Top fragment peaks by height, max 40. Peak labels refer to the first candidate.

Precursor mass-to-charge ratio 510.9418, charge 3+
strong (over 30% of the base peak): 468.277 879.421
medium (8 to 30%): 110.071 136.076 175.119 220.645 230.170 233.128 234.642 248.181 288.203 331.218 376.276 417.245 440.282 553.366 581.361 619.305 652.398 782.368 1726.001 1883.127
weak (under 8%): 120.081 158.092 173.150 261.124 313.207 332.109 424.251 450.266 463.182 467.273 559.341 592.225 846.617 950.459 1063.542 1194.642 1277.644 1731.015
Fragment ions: 175.119 = y1, 288.203 = y2, 417.245 = y3, 619.305 = y5, 782.368 = y6, 879.421 = y7, 950.459 = y8, 1063.542 = y9, 331.218 = b1, 468.277 = b2, 234.642 = b2^2, 581.361 = b3, 652.398 = b4, 158.092 = y1-17, 450.266 = b2-18, 440.282 = a2, 553.366 = a3, 233.128 = internal-PY-28, 261.124 = internal-PY, 332.109 = internal-SDE, 463.182 = internal-PYSD, 592.225 = internal-PYSDE, 110.071 = H immonium, 136.076 = Y immonium, 230.170 = tag ion
Possible sequences:
#1 [+229.1629]-THLAPYSDELR (almost certain, 99%)
Theoretical neutral mass: 1529.8041 Da; Precursor mass error: -0.3 ppm; Stretches of unproven order: S7-D8

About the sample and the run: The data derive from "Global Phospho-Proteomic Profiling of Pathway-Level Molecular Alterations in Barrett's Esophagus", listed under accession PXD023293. Sample organism: Homo sapiens. The sample: material: esophageal biopsy; multiplexed: Barrett's esophagus, paired adjacent normal and non-Barrett's control biopsies. Digestion: trypsin. For these measurements the instrument was Q Exactive HF-X. Note that fragments of known charge are reported as if singly charged.